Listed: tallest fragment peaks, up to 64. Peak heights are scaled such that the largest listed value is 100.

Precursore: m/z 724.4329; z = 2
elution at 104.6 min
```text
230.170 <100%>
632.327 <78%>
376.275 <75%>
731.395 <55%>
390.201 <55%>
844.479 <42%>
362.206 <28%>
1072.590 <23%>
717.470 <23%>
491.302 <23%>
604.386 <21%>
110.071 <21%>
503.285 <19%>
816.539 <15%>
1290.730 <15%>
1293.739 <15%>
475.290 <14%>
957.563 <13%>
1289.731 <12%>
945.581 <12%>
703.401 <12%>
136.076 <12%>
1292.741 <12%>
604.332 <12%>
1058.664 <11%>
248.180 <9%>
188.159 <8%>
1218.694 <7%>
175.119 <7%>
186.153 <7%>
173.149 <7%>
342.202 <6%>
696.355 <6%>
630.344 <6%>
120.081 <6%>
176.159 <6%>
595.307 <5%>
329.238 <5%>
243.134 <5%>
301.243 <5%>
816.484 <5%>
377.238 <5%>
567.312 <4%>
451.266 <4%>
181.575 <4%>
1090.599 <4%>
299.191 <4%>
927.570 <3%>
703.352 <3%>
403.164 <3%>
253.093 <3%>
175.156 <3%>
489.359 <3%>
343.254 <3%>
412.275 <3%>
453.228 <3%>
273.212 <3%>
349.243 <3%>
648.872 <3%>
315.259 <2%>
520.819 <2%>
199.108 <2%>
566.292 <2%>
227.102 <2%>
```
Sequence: [+229.1629]-C[+57.0215]IEVLIDK[+229.1629] [0.99]
PTMs: a TMT 6/10/11-plex tag on the N-terminus, carbamidomethylation on C1 and a TMT 6/10/11-plex tag on K8 | Monoisotopic mass: 1446.8522 Da | Mass error: -0.6 ppm | Cleavages seen: 7 of 7 | From protein: Cullin-2 (Cul2, Q9D4H8) | Location: 721-728 | Observed mass: 1446.851 Da | Order not shown by the fragments: none
Annotated peaks:
tag ion: 230.170
IE internal: 243.134
IEV internal: 342.202
a1+: 362.206
y1+: 376.275
b1+: 390.201
a2+: 475.290
y2+: 491.302
b2+: 503.285
a3+: 604.332
y3+: 604.386
b3+: 632.327
a4+: 703.401
y4+: 717.470
b4+: 731.395
a5+: 816.484
y5+: 816.539
b5+: 844.479
y6-H2O+: 927.570
y6+: 945.581
b6+: 957.563
y7+: 1058.664
b7+: 1072.590

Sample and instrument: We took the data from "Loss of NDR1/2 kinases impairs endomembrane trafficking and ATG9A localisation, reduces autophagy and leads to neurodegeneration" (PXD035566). Sample from Mus musculus. The sample: strain: C57BL/6J background; material: hippocampus; time: postnatal day 20; extract: total proteome (phospho-enrichment flow-through), high-pH reversed-phase fraction; tmt mix: 5 control and 5 Ndr1/2 double knockout hippocampi; fraction: high-pH fraction 4. enzyme=trypsin. Instrument: Orbitrap Eclipse; fragmentation: HCD.